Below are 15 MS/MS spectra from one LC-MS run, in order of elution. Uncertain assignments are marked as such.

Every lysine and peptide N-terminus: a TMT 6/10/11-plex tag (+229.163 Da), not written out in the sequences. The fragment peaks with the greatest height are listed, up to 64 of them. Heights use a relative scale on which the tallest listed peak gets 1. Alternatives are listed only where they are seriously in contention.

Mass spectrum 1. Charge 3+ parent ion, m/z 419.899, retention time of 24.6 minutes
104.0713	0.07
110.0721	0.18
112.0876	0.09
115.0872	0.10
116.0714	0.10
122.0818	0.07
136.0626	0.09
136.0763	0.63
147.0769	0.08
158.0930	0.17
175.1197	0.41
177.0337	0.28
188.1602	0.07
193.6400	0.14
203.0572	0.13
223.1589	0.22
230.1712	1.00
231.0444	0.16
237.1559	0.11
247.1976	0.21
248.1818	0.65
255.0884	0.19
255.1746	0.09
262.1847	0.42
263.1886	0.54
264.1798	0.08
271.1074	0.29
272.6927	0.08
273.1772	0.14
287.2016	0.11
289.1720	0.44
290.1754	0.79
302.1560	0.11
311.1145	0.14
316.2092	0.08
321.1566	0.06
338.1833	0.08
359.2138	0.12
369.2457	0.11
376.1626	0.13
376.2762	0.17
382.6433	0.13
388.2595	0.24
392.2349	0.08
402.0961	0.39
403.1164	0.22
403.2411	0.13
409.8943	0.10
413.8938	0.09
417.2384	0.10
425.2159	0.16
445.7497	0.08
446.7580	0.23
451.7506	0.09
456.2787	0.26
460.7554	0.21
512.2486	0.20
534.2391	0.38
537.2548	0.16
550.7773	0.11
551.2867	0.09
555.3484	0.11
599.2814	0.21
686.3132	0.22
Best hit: RSVSSSSYR
Conf.: 0.99
Peak annotations:
ion	m/z
y1	175.1197
y2	338.1833
y3	425.2159
y4	512.2486
y5	599.2814
y6	686.3132
b1++	193.6400
b2++	237.1559
b6++	417.2384
b7++	460.7554
y1-NH3	158.0930
y2-NH3	321.1566
b2-NH3	456.2787
b3-NH3	555.3484
b7-H2O++	451.7506
parent-H2O+++	413.8938
immonium R-NH3	112.0876
immonium Y	136.0763
whole tag	230.1712

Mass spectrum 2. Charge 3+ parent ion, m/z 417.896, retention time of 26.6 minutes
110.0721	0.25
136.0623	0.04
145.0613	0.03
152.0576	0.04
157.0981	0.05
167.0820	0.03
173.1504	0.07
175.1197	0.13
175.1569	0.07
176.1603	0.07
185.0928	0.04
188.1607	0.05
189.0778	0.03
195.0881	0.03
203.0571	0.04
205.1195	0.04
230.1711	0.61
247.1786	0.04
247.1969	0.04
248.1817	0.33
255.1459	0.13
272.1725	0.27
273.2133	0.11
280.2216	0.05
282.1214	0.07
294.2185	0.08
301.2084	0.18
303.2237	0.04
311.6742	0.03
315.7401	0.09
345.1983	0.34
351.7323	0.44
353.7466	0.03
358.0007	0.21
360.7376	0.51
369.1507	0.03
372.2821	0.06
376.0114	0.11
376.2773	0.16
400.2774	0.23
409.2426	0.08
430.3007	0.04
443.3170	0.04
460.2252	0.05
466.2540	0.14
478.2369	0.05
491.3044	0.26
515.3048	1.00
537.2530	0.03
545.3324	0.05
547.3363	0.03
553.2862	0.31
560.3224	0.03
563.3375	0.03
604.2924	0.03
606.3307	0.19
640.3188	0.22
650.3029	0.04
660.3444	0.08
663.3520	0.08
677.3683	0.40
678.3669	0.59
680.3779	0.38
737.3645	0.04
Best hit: AVDPSSGHPR
Conf.: 0.99
Peak annotations:
ion	m/z
y1	175.1197
y2	272.1725
y3++	205.1195
y4	466.2540
y5	553.2862
y6	640.3188
y7	737.3645
b1	301.2084
b2	400.2774
b3	515.3048
y2-NH3	255.1459
a1	273.2133
a2	372.2821
int. SGH	282.1214
int. SSGH	369.1507
immonium H	110.0721
whole tag	230.1711

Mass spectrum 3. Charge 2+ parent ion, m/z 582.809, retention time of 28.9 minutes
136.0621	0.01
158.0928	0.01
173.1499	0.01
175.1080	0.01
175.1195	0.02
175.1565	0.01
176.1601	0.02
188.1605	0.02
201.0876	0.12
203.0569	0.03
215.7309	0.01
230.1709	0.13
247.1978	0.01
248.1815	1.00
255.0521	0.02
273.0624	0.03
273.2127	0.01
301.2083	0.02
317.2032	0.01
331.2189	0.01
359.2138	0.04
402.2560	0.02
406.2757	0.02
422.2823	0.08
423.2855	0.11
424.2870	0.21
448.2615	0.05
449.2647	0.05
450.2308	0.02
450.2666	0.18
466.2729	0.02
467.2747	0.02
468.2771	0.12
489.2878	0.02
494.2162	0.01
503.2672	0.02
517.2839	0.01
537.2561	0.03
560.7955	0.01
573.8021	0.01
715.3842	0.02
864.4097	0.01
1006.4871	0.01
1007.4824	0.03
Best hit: ATSPESTSR
Conf.: 0.70
Peak annotations:
ion	m/z
y1	175.1195
y4	450.2308
y8	864.4097
b1	301.2083
b2	402.2560
b3	489.2878
b5	715.3842
y1-NH3	158.0928
a1	273.2127
parent-H2O++	573.8021
whole tag	230.1709

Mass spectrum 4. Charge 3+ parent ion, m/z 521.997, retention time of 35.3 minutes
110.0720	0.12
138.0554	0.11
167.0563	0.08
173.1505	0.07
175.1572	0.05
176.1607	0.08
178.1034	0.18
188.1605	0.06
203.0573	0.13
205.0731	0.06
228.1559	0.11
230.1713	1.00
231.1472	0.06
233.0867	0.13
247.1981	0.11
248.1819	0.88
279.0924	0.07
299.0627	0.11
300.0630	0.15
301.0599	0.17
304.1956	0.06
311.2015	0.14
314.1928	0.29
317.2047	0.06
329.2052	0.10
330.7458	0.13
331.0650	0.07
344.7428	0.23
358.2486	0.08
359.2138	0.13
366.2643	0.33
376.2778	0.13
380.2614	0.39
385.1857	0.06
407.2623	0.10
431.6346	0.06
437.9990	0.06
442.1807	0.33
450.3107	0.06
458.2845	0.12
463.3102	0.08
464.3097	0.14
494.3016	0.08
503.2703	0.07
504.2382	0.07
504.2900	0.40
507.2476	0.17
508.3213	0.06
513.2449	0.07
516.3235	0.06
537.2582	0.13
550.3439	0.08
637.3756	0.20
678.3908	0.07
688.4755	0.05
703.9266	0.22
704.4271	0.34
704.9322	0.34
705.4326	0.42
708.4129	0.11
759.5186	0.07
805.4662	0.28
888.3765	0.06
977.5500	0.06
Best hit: KTAPASSSK
Conf.: 0.99
Peak annotations:
ion	m/z
y1	376.2778
y2	463.3102
y3	550.3439
y4	637.3756
y5	708.4129
y6	805.4662
y8	977.5500
b2	688.4755
b2++	344.7428
b3	759.5186
b3++	380.2614
b5++	464.3097
parent-NH3+++	516.3235
whole tag	230.1713

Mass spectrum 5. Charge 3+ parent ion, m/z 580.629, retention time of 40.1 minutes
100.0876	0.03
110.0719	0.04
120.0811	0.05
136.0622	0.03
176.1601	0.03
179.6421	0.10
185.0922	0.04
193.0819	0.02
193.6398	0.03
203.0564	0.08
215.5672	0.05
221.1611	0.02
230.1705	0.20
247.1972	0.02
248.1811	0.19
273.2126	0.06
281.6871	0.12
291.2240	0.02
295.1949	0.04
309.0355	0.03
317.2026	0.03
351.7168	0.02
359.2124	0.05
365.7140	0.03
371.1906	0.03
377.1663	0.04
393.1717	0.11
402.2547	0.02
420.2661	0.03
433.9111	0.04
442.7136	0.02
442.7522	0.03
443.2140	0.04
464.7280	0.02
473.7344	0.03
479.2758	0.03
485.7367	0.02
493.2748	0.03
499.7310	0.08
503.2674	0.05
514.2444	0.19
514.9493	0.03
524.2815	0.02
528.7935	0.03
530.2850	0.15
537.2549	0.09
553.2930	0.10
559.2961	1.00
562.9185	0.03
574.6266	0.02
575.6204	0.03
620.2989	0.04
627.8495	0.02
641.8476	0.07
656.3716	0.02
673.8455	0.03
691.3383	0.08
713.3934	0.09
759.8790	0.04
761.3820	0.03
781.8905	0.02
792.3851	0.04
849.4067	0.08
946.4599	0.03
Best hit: RM(+15.99)FGGPGTASRPSSS
Conf.: 0.85
Peak annotations:
ion	m/z
y2	193.0819
y4	377.1663
y6	620.2989
y7	691.3383
y8	792.3851
y9	849.4067
y10	946.4599
y10++	473.7344
b1++	193.6398
y10-H2O++	464.7280
b11-NH3++	673.8455
parent-CH4SO+++	559.2961
parent-H2O+++	574.6266
immonium F	120.0811
whole tag	230.1705

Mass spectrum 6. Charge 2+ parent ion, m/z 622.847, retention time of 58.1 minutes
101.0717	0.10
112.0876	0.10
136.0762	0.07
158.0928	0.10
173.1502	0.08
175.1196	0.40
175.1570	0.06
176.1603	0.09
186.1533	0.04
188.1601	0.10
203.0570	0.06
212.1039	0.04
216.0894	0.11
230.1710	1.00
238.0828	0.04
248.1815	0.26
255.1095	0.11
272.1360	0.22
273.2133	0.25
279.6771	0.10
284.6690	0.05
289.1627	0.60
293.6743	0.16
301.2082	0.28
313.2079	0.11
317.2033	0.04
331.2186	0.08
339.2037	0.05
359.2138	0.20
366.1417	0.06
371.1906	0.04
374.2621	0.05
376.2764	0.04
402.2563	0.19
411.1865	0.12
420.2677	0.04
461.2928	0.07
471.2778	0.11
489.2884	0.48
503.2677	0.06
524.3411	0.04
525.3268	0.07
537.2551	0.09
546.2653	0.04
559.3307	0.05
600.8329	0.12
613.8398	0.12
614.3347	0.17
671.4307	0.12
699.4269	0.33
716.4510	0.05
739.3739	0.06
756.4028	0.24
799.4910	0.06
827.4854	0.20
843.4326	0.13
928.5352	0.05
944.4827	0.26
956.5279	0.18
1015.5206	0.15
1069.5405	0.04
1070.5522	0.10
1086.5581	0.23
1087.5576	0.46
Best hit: ATSPLQENR
Conf.: 0.99
Peak annotations:
ion	m/z
y1	175.1196
y2	289.1627
y4	546.2653
y6	756.4028
y7	843.4326
y8	944.4827
b1	301.2082
b2	402.2563
b3	489.2884
b5	699.4269
b6	827.4854
b7	956.5279
y1-NH3	158.0928
y2-NH3	272.1360
y6-NH3	739.3739
b3-H2O	471.2778
a1	273.2133
a2	374.2621
a3	461.2928
a5	671.4307
a6	799.4910
a7	928.5352
parent-H2O++	613.8398
parent-NH3++	614.3347
int. PLQ	339.2037
int. LQE	371.1906
immonium Q	101.0717
immonium R-NH3	112.0876
whole tag	230.1710

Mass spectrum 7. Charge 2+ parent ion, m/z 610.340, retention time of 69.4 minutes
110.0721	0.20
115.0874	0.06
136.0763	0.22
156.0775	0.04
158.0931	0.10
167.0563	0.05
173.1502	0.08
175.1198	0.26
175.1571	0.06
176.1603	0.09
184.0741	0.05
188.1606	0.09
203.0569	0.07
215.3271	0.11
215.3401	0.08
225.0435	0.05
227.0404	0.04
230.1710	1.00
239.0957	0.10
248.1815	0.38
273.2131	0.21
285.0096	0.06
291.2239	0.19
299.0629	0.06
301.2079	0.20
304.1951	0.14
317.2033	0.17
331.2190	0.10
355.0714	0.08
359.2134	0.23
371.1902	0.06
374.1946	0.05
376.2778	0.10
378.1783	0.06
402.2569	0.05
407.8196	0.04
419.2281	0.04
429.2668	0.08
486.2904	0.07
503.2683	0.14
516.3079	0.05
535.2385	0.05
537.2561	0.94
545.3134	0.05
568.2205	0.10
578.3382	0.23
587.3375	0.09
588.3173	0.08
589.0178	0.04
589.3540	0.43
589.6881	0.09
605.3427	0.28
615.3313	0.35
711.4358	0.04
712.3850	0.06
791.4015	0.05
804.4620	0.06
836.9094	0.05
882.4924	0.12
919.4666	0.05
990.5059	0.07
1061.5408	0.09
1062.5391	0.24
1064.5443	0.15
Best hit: AQGEPLGYR
Conf.: 0.99
Peak annotations:
ion	m/z
y1	175.1198
y5	605.3427
y7	791.4015
y8	919.4666
b1	301.2079
b2	429.2668
b3	486.2904
b4	615.3313
b5	712.3850
b7	882.4924
y1-NH3	158.0931
y3-NH3	378.1783
y5-NH3	588.3173
a1	273.2131
a4	587.3375
immonium Y	136.0763
whole tag	230.1710

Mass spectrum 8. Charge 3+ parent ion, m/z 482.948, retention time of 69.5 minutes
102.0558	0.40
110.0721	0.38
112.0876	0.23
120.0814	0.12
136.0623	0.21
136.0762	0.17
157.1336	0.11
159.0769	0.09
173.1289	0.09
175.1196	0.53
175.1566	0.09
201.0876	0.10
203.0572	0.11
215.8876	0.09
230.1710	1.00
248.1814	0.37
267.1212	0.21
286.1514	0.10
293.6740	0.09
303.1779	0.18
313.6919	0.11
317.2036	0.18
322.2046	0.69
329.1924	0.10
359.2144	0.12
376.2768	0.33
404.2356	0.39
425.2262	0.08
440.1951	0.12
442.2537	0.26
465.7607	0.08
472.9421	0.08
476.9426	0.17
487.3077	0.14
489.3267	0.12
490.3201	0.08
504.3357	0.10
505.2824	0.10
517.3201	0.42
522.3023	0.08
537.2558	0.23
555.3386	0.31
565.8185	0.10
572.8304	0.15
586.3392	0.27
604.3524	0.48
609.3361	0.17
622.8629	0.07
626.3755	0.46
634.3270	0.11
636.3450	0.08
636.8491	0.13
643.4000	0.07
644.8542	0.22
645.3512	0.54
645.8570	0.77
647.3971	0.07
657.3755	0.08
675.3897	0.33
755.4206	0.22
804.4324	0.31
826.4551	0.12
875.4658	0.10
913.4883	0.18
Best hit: SSLSAEAIRQR
Conf.: 0.99
Peak annotations:
ion	m/z
y1	175.1196
y2	303.1779
y5	643.4000
y5++	322.2046
y8++	465.7607
y9++	522.3023
y10++	565.8185
b1	317.2036
b2	404.2356
b3	517.3201
b4	604.3524
b5	675.3897
b6	804.4324
b7	875.4658
b9++	572.8304
y2-NH3	286.1514
y3-NH3	442.2537
y4-NH3	555.3386
y5-NH3	626.3755
y5-NH3++	313.6919
y6-NH3	755.4206
y7-NH3	826.4551
y8-NH3	913.4883
b4-H2O	586.3392
b5-H2O	657.3755
a3	489.3267
a5	647.3971
parent-H2O+++	476.9426
int. SA	159.0769
int. AE	201.0876
immonium E	102.0558
immonium R-NH3	112.0876
whole tag	230.1710

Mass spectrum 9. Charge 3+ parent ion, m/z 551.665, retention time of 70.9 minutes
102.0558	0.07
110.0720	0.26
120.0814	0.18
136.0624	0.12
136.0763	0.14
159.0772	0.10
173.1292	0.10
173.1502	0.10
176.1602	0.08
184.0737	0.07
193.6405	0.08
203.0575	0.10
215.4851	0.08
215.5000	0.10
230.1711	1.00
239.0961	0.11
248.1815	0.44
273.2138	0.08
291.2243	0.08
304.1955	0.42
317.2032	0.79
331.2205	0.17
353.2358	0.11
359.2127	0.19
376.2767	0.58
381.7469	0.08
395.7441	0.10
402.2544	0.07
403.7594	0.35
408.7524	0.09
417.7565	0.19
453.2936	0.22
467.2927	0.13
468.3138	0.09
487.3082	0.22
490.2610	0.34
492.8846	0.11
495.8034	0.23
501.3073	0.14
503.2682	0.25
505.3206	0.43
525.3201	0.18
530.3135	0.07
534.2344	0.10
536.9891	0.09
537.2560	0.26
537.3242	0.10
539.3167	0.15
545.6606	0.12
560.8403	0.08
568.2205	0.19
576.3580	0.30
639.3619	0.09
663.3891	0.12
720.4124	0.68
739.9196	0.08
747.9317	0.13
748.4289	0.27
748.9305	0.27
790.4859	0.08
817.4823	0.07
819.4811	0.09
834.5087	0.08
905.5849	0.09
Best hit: RVFTTVGSAEK
Conf.: 0.99
Peak annotations:
ion	m/z
y1	376.2767
y2	505.3206
y3	576.3580
y4	663.3891
y5	720.4124
y6	819.4811
b1++	193.6405
b5	834.5087
b5++	417.7565
b6++	467.2927
b7++	495.8034
b8++	539.3167
b10++	639.3619
y2-H2O	487.3082
b2-NH3	468.3138
b5-NH3	817.4823
b5-H2O++	408.7524
b8-H2O++	530.3135
parent-H2O+++	545.6606
immonium E	102.0558
immonium F	120.0814
whole tag	230.1711

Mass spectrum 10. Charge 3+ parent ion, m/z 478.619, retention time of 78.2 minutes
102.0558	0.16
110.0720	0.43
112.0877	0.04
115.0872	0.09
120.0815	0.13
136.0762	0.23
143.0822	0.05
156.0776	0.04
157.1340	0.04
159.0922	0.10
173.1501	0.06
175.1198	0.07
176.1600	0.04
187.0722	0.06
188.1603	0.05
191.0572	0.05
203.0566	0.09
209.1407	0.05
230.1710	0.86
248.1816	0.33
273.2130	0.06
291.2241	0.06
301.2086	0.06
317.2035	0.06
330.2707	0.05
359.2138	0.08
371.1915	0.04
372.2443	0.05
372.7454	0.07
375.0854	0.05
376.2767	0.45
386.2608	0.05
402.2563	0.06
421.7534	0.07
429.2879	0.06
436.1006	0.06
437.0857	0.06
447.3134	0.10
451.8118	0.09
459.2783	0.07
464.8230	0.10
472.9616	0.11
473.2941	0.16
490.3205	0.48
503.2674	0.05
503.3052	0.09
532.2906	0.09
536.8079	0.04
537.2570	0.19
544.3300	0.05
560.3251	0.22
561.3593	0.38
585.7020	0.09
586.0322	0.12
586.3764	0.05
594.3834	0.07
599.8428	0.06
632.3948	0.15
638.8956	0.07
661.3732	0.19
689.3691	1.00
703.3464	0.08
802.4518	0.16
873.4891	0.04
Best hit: ATTGELAANK
Conf.: 0.99
Peak annotations:
ion	m/z
y1	376.2767
y2	490.3205
y3	561.3593
y4	632.3948
b1	301.2086
b2	402.2563
b3	503.3052
b4	560.3251
b5	689.3691
b6	802.4518
b7	873.4891
y2-NH3	473.2941
y3-NH3	544.3300
a1	273.2130
a5	661.3732
int. GELA	371.1915
immonium E	102.0558
whole tag	230.1710

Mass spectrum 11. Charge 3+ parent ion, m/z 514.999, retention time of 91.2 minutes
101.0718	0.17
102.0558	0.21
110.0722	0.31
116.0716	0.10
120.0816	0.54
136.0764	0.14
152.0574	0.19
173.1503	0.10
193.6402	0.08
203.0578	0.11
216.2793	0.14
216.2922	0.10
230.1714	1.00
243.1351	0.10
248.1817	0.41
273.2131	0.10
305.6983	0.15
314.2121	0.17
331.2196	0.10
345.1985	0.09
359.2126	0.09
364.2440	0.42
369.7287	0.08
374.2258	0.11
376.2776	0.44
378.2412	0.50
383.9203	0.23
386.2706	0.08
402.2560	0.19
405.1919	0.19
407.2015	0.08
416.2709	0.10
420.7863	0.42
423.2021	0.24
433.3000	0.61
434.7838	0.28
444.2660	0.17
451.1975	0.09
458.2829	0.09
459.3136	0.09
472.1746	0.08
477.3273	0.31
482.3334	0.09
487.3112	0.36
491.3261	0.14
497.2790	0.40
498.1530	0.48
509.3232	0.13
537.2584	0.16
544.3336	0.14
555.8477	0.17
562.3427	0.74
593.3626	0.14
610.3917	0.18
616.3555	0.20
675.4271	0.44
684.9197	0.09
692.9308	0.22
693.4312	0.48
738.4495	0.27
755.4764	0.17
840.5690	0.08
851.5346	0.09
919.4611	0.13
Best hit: RIQQIIEGK
Conf.: 0.99
Peak annotations:
ion	m/z
y1	376.2776
y2	433.3000
y3	562.3427
y4	675.4271
b1	386.2706
b1++	193.6402
b3++	314.2121
b4	755.4764
b4++	378.2412
b5++	434.7838
b6++	491.3261
b7++	555.8477
y2-NH3	416.2709
y3-H2O	544.3336
b2-NH3	482.3334
b3-NH3	610.3917
b3-NH3++	305.6983
b4-NH3	738.4495
b4-NH3++	369.7287
b5-NH3	851.5346
parent-NH3+++	509.3232
immonium Q	101.0718
immonium E	102.0558
whole tag	230.1714

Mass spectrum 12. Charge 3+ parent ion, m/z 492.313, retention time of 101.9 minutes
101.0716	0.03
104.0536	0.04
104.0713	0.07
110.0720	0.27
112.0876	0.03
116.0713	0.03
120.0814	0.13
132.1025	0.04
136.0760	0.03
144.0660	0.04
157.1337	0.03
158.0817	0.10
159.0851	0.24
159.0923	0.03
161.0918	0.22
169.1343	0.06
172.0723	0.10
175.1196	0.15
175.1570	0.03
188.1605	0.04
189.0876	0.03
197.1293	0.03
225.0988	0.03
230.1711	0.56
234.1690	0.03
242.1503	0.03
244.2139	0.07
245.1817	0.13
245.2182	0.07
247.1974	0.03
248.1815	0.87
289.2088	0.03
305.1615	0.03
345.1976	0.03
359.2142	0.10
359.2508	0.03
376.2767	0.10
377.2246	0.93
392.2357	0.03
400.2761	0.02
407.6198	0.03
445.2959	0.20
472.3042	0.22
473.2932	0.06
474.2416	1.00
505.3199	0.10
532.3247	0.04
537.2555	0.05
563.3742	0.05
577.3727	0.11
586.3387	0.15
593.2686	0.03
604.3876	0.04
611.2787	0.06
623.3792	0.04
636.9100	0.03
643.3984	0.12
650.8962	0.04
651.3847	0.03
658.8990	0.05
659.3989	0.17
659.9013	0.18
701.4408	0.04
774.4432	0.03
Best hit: GLADKPLFR
Conf.: 0.70
Peak annotations:
ion	m/z
y1	175.1196
y4	532.3247
y5++	445.2959
b2	400.2761
b4	586.3387
b5++	472.3042
b7++	577.3727
y2-NH3	305.1615
immonium R-NH3	112.0876
immonium F	120.0814
whole tag	230.1711

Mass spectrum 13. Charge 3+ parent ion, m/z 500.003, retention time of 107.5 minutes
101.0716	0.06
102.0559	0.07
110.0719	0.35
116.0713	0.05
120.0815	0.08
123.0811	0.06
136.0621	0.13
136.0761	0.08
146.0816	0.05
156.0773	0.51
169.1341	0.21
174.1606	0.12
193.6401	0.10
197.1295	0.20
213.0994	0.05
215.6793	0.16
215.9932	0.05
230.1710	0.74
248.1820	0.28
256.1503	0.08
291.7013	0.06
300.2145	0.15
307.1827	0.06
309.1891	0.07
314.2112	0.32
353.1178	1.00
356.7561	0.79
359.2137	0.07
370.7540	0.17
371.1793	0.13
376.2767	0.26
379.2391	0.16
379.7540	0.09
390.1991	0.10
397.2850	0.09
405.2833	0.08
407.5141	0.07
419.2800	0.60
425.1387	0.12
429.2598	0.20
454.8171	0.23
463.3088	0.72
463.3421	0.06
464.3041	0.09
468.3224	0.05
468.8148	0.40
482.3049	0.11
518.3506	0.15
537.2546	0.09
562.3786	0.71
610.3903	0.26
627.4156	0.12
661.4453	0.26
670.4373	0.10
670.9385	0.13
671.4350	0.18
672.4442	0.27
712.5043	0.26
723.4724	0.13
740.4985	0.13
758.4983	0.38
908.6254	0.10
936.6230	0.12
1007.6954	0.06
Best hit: RIQLPVVSK
Conf.: 0.99
Peak annotations:
ion	m/z
y1	376.2767
y2	463.3088
y3	562.3786
y4	661.4453
y5	758.4983
y5++	379.7540
b1++	193.6401
b3	627.4156
b3++	314.2112
b4	740.4985
b4++	370.7540
b5++	419.2800
b6	936.6230
b6++	468.8148
b7++	518.3506
b3-NH3	610.3903
b4-NH3	723.4724
a4	712.5043
a6	908.6254
immonium Q	101.0716
whole tag	230.1710

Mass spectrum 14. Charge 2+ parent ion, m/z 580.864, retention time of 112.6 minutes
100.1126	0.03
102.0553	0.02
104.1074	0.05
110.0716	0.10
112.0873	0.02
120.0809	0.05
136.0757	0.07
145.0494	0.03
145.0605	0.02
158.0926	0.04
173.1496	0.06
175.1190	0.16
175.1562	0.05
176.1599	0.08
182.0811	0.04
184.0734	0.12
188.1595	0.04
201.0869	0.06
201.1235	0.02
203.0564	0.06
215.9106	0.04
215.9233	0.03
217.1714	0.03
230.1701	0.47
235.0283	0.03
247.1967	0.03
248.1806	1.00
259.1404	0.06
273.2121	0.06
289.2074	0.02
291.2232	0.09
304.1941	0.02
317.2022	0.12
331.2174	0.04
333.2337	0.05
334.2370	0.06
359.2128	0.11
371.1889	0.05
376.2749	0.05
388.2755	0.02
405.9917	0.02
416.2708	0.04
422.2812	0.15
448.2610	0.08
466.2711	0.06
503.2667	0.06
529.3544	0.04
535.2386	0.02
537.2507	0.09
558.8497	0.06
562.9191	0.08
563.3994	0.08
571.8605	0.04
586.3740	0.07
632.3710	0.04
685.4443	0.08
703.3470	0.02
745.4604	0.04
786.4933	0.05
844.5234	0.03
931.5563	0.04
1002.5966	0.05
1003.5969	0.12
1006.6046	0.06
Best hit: SVLGVTVTR
Conf.: 0.99
Peak annotations:
ion	m/z
y1	175.1190
y6	632.3710
y7	745.4604
y8	844.5234
b1	317.2022
b2	416.2708
b3	529.3544
b4	586.3740
b5	685.4443
b6	786.4933
y1-NH3	158.0926
y2-NH3	259.1404
a1	289.2074
a2	388.2755
parent-H2O++	571.8605
immonium R-NH3	112.0873
whole tag	230.1701

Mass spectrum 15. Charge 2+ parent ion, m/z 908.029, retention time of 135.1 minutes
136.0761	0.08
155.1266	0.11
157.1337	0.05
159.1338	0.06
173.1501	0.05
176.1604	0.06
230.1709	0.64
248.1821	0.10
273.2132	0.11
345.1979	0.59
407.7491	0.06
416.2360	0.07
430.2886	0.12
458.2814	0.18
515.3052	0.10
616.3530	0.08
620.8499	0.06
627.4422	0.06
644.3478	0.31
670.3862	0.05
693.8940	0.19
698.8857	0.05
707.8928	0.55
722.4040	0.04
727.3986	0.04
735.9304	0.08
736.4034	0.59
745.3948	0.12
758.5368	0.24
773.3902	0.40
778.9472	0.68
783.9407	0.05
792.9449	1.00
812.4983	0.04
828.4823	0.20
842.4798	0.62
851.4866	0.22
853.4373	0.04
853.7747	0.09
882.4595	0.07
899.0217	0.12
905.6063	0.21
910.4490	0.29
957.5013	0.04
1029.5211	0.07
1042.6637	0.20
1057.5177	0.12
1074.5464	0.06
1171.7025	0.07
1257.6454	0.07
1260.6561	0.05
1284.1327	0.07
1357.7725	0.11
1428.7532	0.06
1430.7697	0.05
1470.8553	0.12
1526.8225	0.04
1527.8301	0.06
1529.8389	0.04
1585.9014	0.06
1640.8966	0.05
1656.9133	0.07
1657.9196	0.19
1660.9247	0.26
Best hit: DLGEEHFKGLVL
Conf.: 0.99
Peak annotations:
ion	m/z
y5	758.5368
y6	905.6063
y7	1042.6637
y8	1171.7025
y10	1357.7725
y11	1470.8553
y11++	735.9304
b1	345.1979
b2	458.2814
b3	515.3052
b4	644.3478
b5	773.3902
b6	910.4490
b7	1057.5177
b8++	707.8928
b9++	736.4034
b10++	792.9449
b11++	842.4798
y10-H2O++	670.3862
b8-H2O++	698.8857
b9-H2O++	727.3986
b10-H2O++	783.9407
a2	430.2886
a4	616.3530
a5	745.3948
a6	882.4595
a7	1029.5211
parent-H2O++	899.0217
int. KGLV	627.4422
whole tag	230.1709

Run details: The sample derives from Homo sapiens. The sample: strain: SK-MEL-28; material: cultured cells; extract: MHC class I immunoprecipitated peptides. The enzyme used for digestion was trypsin. Fragmentation: HCD; instrument: Q Exactive HF.